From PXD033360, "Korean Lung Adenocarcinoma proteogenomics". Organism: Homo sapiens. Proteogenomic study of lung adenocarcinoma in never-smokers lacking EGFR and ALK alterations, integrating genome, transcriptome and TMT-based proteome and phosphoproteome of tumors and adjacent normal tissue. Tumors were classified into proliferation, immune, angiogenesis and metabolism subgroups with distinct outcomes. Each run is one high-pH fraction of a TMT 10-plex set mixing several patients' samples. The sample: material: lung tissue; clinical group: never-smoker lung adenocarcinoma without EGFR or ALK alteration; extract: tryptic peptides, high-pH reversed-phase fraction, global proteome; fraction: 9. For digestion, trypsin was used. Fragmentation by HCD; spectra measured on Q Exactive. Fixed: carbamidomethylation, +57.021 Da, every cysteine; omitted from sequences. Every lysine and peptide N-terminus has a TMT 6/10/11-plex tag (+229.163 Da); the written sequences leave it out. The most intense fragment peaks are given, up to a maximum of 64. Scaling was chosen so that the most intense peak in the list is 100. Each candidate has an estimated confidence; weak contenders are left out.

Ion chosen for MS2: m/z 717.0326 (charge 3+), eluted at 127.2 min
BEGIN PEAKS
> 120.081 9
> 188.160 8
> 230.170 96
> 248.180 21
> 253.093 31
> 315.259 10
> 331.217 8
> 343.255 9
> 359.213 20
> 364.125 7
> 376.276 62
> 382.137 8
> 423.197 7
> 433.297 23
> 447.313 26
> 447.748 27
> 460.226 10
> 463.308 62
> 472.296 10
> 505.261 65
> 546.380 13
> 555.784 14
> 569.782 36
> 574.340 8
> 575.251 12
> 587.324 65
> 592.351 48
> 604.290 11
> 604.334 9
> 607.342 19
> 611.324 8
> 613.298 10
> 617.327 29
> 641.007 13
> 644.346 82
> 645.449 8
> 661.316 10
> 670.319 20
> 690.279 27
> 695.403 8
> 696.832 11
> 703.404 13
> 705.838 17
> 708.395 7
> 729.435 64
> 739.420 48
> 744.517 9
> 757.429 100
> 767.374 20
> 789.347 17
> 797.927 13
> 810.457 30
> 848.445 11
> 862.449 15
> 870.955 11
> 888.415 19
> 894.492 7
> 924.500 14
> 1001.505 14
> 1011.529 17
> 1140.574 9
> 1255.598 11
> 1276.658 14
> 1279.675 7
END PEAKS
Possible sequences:
1) EIN[+0.9840]GIHDESNAFESK (almost certain)
PTMs: deamidation on N3 | Molecular formula: C87[13C]8H147N21[15N]2O33 | Calculated mass: 2148.0741 Da | Share of listed intensity explained: 70% | Source protein: LIM domain only protein 7 (LMO7, Q8WWI1) | Residues: 1169-1183 | Species: Homo sapiens | Observed mass: 2148.076 Da
Annotation:
* 376.276 = y1
* 463.308 = y2
* 592.351 = y3
* 739.420 = y4
* 810.457 = y5
* 924.500 = y6
* 1011.529 = y7
* 1140.574 = y8
* 1255.598 = y9
* 696.832 = y10(2+)
* 359.213 = b1
* 472.296 = b2
* 587.324 = b3
* 644.346 = b4
* 757.429 = b5
* 894.492 = b6
* 447.748 = b6(2+)
* 505.261 = b7(2+)
* 569.782 = b8(2+)
* 613.298 = b9(2+)
* 670.319 = b10(2+)
* 705.838 = b11(2+)
* 574.340 = y3-H2O
* 604.290 = b9-H2O(2+)
* 661.316 = b10-H2O(2+)
* 331.217 = a1
* 729.435 = a5
* 253.093 = int. HD
* 364.125 = int. HDE-H2O
* 382.137 = int. HDE
* 423.197 = int. N[+0.9840]GIH
* 120.081 = imm. F
* 230.170 = intact tag